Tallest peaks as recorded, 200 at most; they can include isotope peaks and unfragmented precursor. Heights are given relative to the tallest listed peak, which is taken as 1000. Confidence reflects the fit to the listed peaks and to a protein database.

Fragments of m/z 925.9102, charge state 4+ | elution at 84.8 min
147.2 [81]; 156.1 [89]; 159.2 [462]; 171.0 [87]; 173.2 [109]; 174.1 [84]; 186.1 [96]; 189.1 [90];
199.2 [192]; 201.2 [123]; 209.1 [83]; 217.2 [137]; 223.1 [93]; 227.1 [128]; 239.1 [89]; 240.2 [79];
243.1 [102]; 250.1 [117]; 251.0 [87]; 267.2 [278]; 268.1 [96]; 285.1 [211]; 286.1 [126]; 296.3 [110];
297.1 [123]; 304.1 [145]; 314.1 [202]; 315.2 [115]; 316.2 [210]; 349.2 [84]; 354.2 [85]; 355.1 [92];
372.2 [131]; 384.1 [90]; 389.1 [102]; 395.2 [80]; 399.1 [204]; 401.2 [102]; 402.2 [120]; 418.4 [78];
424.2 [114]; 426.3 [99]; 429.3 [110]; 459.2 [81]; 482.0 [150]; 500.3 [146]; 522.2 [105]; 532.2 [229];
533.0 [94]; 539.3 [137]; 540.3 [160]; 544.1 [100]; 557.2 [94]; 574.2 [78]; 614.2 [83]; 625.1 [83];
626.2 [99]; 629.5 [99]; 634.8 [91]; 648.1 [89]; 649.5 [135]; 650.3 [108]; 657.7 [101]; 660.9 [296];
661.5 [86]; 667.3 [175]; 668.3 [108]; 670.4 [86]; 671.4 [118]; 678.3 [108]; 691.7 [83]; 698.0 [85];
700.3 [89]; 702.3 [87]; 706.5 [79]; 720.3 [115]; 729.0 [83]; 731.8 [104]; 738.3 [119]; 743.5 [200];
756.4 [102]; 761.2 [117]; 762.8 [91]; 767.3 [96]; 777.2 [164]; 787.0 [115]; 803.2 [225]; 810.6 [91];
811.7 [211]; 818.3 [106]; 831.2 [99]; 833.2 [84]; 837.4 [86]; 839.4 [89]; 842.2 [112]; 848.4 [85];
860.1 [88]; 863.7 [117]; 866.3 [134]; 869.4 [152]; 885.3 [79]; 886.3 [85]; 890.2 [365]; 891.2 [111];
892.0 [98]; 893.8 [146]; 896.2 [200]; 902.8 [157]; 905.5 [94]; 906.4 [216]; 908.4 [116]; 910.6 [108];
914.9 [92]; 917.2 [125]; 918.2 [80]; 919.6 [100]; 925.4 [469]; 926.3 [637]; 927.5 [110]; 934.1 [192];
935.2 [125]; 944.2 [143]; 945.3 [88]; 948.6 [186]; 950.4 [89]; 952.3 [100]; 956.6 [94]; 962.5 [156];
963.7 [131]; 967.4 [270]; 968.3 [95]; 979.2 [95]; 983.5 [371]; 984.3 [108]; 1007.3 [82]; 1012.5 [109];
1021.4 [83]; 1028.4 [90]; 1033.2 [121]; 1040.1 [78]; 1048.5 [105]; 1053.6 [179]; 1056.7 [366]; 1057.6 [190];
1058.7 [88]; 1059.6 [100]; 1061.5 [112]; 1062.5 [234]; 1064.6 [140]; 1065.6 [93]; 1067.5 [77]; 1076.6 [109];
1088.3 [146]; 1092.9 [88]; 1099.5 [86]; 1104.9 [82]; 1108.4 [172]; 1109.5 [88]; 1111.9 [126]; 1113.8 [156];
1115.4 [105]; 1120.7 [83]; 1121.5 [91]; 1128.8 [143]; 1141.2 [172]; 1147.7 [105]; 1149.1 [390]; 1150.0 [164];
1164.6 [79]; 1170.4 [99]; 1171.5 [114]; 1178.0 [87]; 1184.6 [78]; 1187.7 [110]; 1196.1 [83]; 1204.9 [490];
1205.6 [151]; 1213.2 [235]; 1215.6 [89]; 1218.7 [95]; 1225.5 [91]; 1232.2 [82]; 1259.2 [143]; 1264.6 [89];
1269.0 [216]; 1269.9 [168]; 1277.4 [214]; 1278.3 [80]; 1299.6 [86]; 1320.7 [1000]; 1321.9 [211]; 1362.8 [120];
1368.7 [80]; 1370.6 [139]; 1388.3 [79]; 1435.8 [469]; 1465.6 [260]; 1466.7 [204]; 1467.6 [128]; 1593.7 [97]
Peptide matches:
1) [Acetyl]-NQSQGYNQWQQGQFWGQKPWSQHYHQGYY (good)
Molecular formula: C170H218N48O48
Bond coverage: 17 of 28
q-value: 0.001
Identified fragments:
| m/z | ion |
|---|---|
| 402.2 | y(3) |
| 667.3 | y(5) |
| 967.4 | y(7) |
| 1368.7 | y(10) |
| 1465.6 | y(11) |
| 1593.7 | y(12) |
| 890.2 | y(14)^2 |
| 1056.7 | y(16)^2 |
| 1120.7 | y(17)^2 |
| 1149.1 | y(18)^2 |
| 1213.2 | y(19)^2 |
| 285.1 | b(2) |
| 372.2 | b(3) |
| 500.3 | b(4) |
| 557.2 | b(5) |
| 720.3 | b(6) |
| 1435.8 | b(23)^2 |
| 1164.6 | y(9)-H2O |
| 159.2 | imm(W) |
| 968.3 | y(7)+i |
| 1466.7 | y(11)+i |

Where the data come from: Species in the dataset: Homo sapiens and Mus musculus. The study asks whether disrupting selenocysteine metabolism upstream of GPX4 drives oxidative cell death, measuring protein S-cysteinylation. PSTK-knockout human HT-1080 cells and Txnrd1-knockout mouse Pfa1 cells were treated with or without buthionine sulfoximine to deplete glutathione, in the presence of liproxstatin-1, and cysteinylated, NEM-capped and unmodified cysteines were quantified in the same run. Conditions of this sample: extract: in-gel tryptic digest. For digestion, trypsin was used. Peptides were fragmented with HCD and the spectra were recorded on Orbitrap Fusion Lumos. The fragment scans are low resolution (about ±0.5 m/z).